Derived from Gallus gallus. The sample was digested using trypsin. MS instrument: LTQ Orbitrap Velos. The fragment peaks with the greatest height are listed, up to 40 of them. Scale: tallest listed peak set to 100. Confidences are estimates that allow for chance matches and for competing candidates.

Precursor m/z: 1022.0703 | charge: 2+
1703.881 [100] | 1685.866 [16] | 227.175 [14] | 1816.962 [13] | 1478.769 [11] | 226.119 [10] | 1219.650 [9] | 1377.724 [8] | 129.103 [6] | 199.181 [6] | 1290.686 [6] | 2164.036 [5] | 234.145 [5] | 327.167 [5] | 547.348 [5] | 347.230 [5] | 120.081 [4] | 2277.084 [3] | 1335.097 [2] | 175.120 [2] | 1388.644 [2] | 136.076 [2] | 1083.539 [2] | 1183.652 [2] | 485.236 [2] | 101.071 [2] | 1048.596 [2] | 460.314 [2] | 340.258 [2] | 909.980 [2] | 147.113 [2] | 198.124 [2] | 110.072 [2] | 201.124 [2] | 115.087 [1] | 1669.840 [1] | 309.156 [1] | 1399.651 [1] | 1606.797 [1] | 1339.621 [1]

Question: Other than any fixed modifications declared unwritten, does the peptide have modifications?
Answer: No reportable modification.

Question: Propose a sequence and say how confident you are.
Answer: LLLPQTSAGNSETALSIISK
Match confidence: very high

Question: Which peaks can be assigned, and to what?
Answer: 101.071 -> imm. Q, 129.103 -> y1-H2O, 147.113 -> y1, 198.124 -> internal PQ-CO, 199.181 -> a2, 201.124 -> internal LS, 226.119 -> internal PQ, 227.175 -> b2, 234.145 -> y2, 309.156 -> internal PQT-H2O, 327.167 -> internal PQT, 340.258 -> b3, 347.230 -> y3, 460.314 -> y4, 485.236 -> internal PQTSA, 547.348 -> y5, 1048.596 -> y10, 1219.650 -> y12, 1290.686 -> y13, 1377.724 -> y14, 1478.769 -> y15, 1685.866 -> y17-H2O, 1703.881 -> y17, 1816.962 -> y18

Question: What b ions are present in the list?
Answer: b2 and b3.

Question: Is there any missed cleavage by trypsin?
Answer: No missed sites.